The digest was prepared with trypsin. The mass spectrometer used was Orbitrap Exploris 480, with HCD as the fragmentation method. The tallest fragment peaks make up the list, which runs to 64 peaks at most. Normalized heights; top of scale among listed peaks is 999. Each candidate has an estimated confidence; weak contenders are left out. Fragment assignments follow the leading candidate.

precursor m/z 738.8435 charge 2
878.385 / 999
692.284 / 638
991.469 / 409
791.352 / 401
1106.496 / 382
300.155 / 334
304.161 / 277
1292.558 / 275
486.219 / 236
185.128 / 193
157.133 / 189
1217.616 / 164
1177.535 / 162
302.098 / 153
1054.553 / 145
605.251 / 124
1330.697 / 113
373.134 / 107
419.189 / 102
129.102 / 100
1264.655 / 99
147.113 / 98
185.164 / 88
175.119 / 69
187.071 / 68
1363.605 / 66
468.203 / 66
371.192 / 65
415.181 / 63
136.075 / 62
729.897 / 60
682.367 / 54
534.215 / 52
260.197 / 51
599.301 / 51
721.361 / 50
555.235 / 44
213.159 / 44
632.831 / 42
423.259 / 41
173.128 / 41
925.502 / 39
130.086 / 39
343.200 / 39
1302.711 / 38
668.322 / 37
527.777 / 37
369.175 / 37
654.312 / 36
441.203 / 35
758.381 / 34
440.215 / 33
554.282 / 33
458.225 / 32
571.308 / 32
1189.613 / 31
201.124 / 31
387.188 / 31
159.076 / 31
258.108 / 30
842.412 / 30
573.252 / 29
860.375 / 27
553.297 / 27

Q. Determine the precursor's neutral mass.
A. (m/z − 1.00728) × 2 = 1475.672 Da.

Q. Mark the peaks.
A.
m/z 157.133: a2
m/z 159.076: SA internal
m/z 173.128: LS-CO internal
m/z 175.119: y1
m/z 185.128: b2
m/z 187.071: AD internal
m/z 201.124: LS internal
m/z 258.108: ADA internal
m/z 300.155: b3
m/z 302.098: DAD internal
m/z 304.161: y2
m/z 343.200: a4
m/z 371.192: b4
m/z 373.134: ADAD internal
m/z 387.188: ADLS internal
m/z 415.181: DADL internal
m/z 419.189: y3
m/z 458.225: a5
m/z 486.219: b5
m/z 534.215: y4
m/z 571.308: a6
m/z 599.301: b6
m/z 605.251: y5
m/z 668.322: b7-H2O
m/z 692.284: y6
m/z 791.352: y7
m/z 860.375: y8-H2O
m/z 878.385: y8
m/z 991.469: y9
m/z 1106.496: y10
m/z 1177.535: y11
m/z 1292.558: y12
m/z 1363.605: y13

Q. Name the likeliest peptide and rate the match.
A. LADADLSVSADDER (99%)
Apparently also in the isolation window: IVGATRTPEEYLK (2+, m/z 738.91): y1 147.113, b2 213.159, y2 260.197, y3 423.259, b10 1054.553, b11 1217.616, y11 1264.655, b12 1330.697